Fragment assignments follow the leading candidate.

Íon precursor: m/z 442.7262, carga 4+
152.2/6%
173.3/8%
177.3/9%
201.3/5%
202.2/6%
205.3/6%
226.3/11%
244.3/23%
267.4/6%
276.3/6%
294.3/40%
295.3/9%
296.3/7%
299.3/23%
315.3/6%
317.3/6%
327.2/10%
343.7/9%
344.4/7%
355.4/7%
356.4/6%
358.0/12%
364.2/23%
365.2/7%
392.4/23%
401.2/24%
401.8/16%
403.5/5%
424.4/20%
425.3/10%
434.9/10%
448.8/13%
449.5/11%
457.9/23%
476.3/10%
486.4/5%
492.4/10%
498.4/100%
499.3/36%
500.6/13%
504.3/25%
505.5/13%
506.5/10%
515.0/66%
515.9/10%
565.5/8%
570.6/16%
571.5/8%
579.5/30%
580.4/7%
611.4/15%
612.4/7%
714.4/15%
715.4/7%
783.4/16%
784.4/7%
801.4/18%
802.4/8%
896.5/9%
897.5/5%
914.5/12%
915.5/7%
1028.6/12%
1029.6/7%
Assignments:
| m/z | ion |
|---|---|
| 294.3 | y2 +FK |
| 498.4 | y4 +GF |
| 611.4 | y5 +L |
| 504.3 | b5 |
| 714.4 | b7 +PL |
| 358.0 | b7^2+ |
| 801.4 | b8 +S |
| 401.2 | b8^2+ |
| 914.5 | b9 +I |
| 457.9 | b9^2+ |
| 1028.6 | b10 +N |
| 515.0 | b10^2+ |
| 579.5 | b11^2+ +E |
| 276.3 | y2-18 |
| 783.4 | b8-18 |
| 392.4 | b8-18^2+ |
| 896.5 | b9-18 |
| 448.8 | b9-18^2+ |
| 202.2 | a3 |
| 476.3 | a5 |
| 499.3 | y4 13C |
| 612.4 | y5 13C |
| 715.4 | b7 13C |
| 784.4 | b8-18 13C |
| 802.4 | b8 13C |
| 897.5 | b9-18 13C |
| 915.5 | b9 13C |
| 1029.6 | b10 13C |
Peptide call: GDGHHPLSINELGFFK, secure
Bond coverage: 8 of 15 | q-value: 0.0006 | Precursor neutral mass: 1766.876 Da

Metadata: Sample conditions: organism: enrichment culture (Acetobacterium wieringae and Comamonas sp.); material: cells; medium: H2/bicarbonate minimal medium; treatment: no isoprene; time: 10 days. Proteins were digested with trypsin. Mass spectrometer Orbitrap Fusion Lumos, fragmentation HCD. Fragment m/z values are accurate only to about 0.5.